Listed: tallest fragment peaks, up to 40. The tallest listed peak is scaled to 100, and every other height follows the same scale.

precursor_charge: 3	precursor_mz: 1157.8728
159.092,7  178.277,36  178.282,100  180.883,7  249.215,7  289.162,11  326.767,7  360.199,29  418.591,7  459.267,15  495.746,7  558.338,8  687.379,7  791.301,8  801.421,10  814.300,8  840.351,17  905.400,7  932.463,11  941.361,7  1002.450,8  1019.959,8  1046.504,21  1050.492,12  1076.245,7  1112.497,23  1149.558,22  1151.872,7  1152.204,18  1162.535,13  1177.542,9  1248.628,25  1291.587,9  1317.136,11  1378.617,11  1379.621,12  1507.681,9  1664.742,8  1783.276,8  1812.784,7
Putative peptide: GKYDDNFPLVVWQTGSGTQSNMNMNEVVANR
Confidence: near certain, 99%
Mods: none | Elemental formula: C148H227N43O50S2 | Theoretical neutral mass: 3470.5983 Da | Error: -0.5 ppm | Matched intensity: 52% | Bonds covered: 16 of 30 | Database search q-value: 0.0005 | Source protein: Fumarate hydratase class II (fumC, P07343) | Taxon: Bacillus subtilis | Neutral mass: 3470.597 Da | Residues whose order the peaks leave open: G1-F7, P8-L9, W12-S16, G17-Q19, N30-R31
Peak assignments: 159.092 imm W, 289.162 y(2), 360.199 y(3), 459.267 y(4), 558.338 y(5), 687.379 y(6), 801.421 y(7), 840.351 b(7), 932.463 y(8), 1046.504 y(9), 1050.492 b(9), 1112.497 y(20)(2+), 1149.558 b(10), 1151.872 precursor-18(3+), 1152.204 precursor-17(3+), 1177.542 y(10), 1248.628 b(11), 1291.587 y(11), 1378.617 y(12), 1379.621 y(12)+i, 1664.742 y(15)

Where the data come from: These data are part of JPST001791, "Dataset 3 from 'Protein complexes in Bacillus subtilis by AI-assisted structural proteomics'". The material is from Bacillus subtilis subsp. subtilis str. 168. Conditions of this sample: strain: 168; material: cells, soluble proteome; treatment: in-cell crosslinking with DSSO; extract: crosslinked peptides enriched by cation exchange and size exclusion chromatography. The digestion used trypsin. MS instrument: Orbitrap Fusion Lumos.